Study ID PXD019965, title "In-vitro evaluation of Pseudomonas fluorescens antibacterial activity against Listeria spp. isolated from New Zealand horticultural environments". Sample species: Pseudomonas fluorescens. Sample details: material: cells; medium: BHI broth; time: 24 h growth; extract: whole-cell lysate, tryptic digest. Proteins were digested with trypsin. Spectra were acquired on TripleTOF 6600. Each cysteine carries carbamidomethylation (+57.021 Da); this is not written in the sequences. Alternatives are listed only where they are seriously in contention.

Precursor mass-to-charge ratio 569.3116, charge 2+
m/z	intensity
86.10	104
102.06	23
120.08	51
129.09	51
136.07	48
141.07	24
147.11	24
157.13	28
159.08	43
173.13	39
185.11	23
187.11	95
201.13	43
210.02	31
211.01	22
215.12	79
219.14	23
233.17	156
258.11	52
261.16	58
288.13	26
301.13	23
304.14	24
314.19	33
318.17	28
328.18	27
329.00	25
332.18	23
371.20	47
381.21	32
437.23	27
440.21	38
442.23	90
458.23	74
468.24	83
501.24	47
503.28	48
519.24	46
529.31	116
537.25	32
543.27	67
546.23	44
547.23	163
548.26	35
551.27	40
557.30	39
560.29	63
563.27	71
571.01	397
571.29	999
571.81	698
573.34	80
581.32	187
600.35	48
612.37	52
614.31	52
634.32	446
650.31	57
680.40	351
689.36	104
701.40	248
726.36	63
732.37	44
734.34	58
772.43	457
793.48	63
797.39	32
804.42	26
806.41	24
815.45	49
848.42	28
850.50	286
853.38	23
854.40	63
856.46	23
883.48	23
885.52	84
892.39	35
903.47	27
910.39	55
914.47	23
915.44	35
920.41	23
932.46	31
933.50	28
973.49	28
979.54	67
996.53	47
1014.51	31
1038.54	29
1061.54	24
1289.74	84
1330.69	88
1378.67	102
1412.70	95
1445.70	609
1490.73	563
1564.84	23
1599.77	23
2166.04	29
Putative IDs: {"GTEGLVLSYAK": "99%"}
Modified residues: none; Chemical formula: C51H84N12O17; Theoretical neutral mass: 1136.6077 Da; Error: +0.8 ppm; Share of listed intensity explained: 15%; Residues whose order the peaks leave open: G1-T2, Y9-A10
Labelled peaks: y1 at 147.11 | y3 at 381.21 | y4 at 468.24 | y5 at 581.32 | y6 at 680.40 | y7 at 793.48 | y8 at 850.50 | y9 at 979.54 | b5 at 458.23 | b6 at 557.30 | y2-NH3 at 201.13 | b2-H2O at 141.07 | b5-H2O at 440.21 | b10-H2O at 973.49 | imm(L/I) at 86.10 | imm(E) at 102.06